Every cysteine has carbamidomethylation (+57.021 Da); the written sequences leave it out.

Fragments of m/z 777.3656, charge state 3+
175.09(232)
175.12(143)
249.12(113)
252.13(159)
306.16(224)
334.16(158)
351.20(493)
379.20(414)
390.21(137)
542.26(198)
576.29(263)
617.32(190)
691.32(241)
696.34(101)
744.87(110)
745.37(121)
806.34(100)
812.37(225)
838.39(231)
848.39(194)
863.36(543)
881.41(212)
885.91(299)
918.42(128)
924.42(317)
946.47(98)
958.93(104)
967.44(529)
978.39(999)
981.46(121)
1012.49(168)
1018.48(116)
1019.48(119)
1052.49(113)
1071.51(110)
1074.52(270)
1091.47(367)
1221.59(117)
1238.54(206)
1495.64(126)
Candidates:
1. EPAVYFKEQFLDGDDWTNR [99%]
Modifications: none
Calculated monoisotopic mass: 2329.0651 Da
Cleavages seen: 14 of 18
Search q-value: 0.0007
Precursor neutral mass: 2329.075 Da
Fragment ions:
ion	m/z
y1	175.12
b4-H2O	379.20
y3	390.21
b5-H2O	542.26
y4	576.29
y5	691.32
y6	806.34
y13 2+	812.37
y7	863.36
y14 2+	885.91
b8-H2O	946.47
y15-NH3 2+	958.93
y15 2+	967.44
y8	978.39
y17 2+	1052.49
b9-H2O	1074.52
y9	1091.47
b10-H2O	1221.59
y10	1238.54
y12	1495.64

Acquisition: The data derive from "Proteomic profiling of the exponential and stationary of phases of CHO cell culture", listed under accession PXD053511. Organism: Cricetulus griseus. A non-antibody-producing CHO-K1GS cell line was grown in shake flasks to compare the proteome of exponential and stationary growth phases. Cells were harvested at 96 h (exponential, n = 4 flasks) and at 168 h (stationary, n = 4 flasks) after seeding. Sample conditions: strain: CHO-K1GS (non-antibody producing); material: cell pellet; medium: CD FortiCHO with 4 mM L-glutamine; treatment: cycloheximide before harvest; dose: 100 µg/ml for 5 min; time: 96 h (exponential phase). The proteins were cleaved with trypsin. Acquisition details: instrument Orbitrap Eclipse, fragmentation HCD.